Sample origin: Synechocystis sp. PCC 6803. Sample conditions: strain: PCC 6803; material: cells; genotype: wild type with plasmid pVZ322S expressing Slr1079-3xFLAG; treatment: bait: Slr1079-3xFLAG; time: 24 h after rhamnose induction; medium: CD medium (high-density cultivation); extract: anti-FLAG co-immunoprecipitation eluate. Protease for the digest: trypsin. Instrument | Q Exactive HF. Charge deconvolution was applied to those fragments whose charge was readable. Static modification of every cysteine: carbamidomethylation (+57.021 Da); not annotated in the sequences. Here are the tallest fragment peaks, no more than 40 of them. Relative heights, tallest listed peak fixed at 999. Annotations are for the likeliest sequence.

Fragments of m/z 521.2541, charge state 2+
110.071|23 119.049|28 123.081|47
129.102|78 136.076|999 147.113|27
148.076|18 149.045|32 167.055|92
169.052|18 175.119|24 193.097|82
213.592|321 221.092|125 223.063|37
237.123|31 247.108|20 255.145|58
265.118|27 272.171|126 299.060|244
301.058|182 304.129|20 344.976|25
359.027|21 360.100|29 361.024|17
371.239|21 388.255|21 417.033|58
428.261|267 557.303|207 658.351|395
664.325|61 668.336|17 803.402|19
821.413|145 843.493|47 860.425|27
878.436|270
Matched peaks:
175.12,y1 +R
272.17,y2 +P
371.24,y3 +V
428.26,y4 +G
557.30,y5 +E
658.35,y6 +T
821.41,y7 +Y
878.44,y8 +G
221.09,b2 +YG
255.15,y2-NH3
803.40,y7-H2O
860.43,y8-H2O
193.10,a2
237.12,int YT-CO
247.11,int YT-H2O
265.12,int YT
136.08,imm. Y
Peptide matches: {"YGYTEGVPR": "99%"}
Mods: none; Monoisotopic mass: 1040.4927 Da; Error: +0.9 ppm; Intensity explained: 66%; Cleavages seen: 8 of 8; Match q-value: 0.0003; Protein match: Sll1306 protein (sll1306, P73597); Species: Synechocystis sp.; Observed mass: 1040.494 Da; Residues whose order the peaks leave open: none